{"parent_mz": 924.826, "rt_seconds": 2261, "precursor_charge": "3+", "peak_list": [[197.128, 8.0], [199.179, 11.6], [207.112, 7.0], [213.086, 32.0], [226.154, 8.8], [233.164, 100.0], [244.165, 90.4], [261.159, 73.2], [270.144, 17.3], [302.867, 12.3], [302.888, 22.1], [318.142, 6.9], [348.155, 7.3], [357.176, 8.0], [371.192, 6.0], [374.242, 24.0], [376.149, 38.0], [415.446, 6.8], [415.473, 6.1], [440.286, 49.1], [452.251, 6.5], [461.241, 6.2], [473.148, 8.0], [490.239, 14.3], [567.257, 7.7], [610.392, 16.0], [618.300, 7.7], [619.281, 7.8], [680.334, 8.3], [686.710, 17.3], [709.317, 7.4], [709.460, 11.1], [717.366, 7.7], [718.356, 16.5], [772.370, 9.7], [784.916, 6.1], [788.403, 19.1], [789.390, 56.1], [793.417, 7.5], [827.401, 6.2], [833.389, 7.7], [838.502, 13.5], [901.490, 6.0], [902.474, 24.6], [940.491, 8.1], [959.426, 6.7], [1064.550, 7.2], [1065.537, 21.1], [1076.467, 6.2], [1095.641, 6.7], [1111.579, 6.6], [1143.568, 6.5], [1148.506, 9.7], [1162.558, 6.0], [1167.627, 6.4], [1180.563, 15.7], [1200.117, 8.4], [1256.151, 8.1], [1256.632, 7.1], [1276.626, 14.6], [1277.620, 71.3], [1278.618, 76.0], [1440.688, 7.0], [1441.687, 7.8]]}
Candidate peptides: {"FILLDN[Deamidated]TVHLFSM[Oxidation]EGSIEVGIPVPK": "medium", "FILLDNTVHLFSM[Oxidation]EGSIEVGIPVPK isolated at M+1": "very low"}
The 1 Da shift has two readings: isotope or deamidation.
Measured neutral mass: 2771.456 Da
Peak labels, assuming the first: 226.154 y2-H2O | 233.164 a2 | 244.165 y2 | 261.159 b2 | 374.242 b3 | 440.286 y4 | 610.392 y6 | 709.460 y7 | 838.502 y8 | 1095.641 y11 | 1143.568 y21(2+) | 1200.117 y22(2+) | 1256.151 b23-H2O(2+)

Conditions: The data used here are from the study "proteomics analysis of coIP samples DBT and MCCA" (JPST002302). Species: Mus musculus. Conditions of this sample: treatment: anti-MCCA antibody pull-down. Cleavage enzyme: trypsin. Fragmentation: HCD; instrument: Q Exactive.